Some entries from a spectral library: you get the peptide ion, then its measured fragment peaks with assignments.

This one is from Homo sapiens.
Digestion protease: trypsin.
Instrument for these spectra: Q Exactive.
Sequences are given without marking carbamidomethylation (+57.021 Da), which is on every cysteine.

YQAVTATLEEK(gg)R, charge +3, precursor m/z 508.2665
113.06 75
120.08 74
129.10 215
131.07 61
133.09 113
136.08 1000 <immonium Y>
141.10 62
171.11 84 <internal AV>
175.12 95 <y1+>
181.10 299
275.10 68 <b2-NH3+>
292.13 298 <b2+>
363.17 121 <b3+>
417.26 217 <y2+>
546.30 315 <y3+>
675.34 432 <y4+>
788.42 247 <y5+>
889.47 115 <y6+>
1061.55 90 <y8+>
Estimated confidence: 99%

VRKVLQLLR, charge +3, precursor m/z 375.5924
102.09 235
105.03 188
110.07 159
116.07 95
120.08 289 <b2-NH3++>
129.10 176
147.11 103
158.09 121 <y1-NH3+>
166.06 90
167.08 189
175.12 684 <y1+>
199.01 103
213.16 120 <internal VL>
218.14 190
219.66 92
228.18 418
232.15 88
233.09 89
233.17 533 <b4-H2O++>
239.15 161 <b2-NH3+>
240.16 91
240.98 122
244.16 320
256.17 170 <b2+>
283.69 193
284.72 1000
287.01 120
287.04 93
288.20 363 <y2+>
289.00 105
298.71 138 <b5++>
305.05 114
319.15 122
319.21 121
340.23 121
347.18 173
348.19 92
352.87 140
357.07 237
357.21 102
359.07 155
369.92 457 <parent-NH3+++>
384.27 338 <b3+>
401.29 818 <y3+>
425.28 96
455.34 284 <a4+>
482.00 95
483.34 136 <b4+>
488.28 123
495.30 145
499.75 95
500.35 243
505.51 103
512.32 451 <y4-NH3+>
513.34 116
518.25 104
529.34 779 <y4+>
546.61 90
594.37 226
596.42 111 <b5+>
625.41 126 <y5-NH3+>
642.43 237 <y5+>
663.18 96
996.36 103
Estimated confidence: 99%